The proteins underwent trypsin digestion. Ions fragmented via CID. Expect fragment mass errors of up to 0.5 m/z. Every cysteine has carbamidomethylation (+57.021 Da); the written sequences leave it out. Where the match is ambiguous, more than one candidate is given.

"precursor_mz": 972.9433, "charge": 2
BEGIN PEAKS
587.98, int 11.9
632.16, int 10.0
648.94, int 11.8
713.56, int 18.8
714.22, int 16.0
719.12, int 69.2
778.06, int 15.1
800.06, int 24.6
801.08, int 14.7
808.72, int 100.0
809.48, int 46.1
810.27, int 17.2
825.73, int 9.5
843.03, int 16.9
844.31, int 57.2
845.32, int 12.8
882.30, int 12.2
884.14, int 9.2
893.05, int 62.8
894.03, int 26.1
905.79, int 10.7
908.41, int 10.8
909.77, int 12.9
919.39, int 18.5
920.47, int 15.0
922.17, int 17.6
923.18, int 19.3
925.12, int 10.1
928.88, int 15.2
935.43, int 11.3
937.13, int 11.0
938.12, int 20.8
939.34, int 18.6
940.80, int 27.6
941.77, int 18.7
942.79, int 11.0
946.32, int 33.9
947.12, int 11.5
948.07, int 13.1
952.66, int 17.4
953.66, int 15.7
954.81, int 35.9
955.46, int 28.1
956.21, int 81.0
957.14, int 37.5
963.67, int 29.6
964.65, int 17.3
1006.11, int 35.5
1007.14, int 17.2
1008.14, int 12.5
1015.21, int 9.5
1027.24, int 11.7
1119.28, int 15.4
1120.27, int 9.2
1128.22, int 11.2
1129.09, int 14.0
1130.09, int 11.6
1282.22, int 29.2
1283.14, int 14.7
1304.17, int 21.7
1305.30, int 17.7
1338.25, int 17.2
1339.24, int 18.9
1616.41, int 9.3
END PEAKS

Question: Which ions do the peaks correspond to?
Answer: 648.94 (y(6)), 778.06 (y(7) +E), 893.05 (y(8) +D), 1006.11 (y(9) +L), 1119.28 (y(10) +L), 1304.17 (y(12) +GQ), 1616.41 (y(15) +PSQ), 808.72 (y(15) 2+), 844.31 (y(16) 2+ +A), 922.17 (b(9)-NH3), 963.67 (prec-H2O 2+), 894.03 (y(8) isotope), 1007.14 (y(9) isotope), 1120.27 (y(10) isotope), 1305.30 (y(12) isotope)

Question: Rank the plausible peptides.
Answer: QEAPSQGQLLDENDSADK
Match probability: 99%